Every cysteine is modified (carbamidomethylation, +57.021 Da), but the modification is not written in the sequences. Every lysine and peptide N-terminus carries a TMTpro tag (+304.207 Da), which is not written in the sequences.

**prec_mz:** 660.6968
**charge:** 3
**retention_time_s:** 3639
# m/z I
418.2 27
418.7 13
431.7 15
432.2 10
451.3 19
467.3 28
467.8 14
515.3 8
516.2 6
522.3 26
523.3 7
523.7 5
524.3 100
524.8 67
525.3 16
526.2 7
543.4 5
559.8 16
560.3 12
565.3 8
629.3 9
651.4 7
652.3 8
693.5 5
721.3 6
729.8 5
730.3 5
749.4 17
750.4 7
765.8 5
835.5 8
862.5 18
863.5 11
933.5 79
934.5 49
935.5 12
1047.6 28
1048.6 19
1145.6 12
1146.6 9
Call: SVEEIAPDPSEAK [99%]
Modified residues: only the fixed ones
Formula: C74[13C]14H144N16[15N]4O30
Theoretical neutral mass: 1979.0708 Da
Error: -1.1 ppm
Protein match: E3 ubiquitin-protein ligase RAD18 (RAD18, Q9NS91)
Protein positions: 174-186
Species: Homo sapiens
Order not shown by the fragments: S1-E4, P7-D8, P9-S10
Labelled peaks:
y_1: 451.3
y_2: 522.3
y_3: 651.4
y_5: 835.5
y_5^2: 418.2
y_7: 1047.6
y_7^2: 524.3
y_8^2: 559.8
b_4: 749.4
b_5: 862.5
b_6: 933.5
b_8: 1145.6
b_11^2: 729.8
b_12^2: 765.8
y_2+i: 523.3
b_4+i: 750.4
b_5+i: 863.5
b_6+i: 934.5
y_7+i: 1048.6
b_8+i: 1146.6

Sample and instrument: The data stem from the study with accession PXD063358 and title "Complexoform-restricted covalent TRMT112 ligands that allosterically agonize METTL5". Source species: Homo sapiens. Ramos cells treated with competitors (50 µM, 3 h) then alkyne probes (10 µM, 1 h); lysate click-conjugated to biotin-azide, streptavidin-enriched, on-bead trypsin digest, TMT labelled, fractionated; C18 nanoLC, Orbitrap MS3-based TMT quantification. Experimental condition: strain: Ramos; material: cells; extract: streptavidin enrichment of probe-labelled proteins (protein-directed ABPP); method: TMT multiplex, MS3, Orbitrap; multiplexed conditions: DMSO or competitors FWG-1A, FWG-1B, FWG-2A, FWG-2B (50 µM, 3 h) followed by alkyne probes FWG-3A, FWG-3B, FWG-4A, FWG-4B (10 µM, 1 h); fraction: 04. Cleavage enzyme: trypsin. Peptide fragmentation: CID. Fragment masses are of low resolution, good to about 0.5 m/z.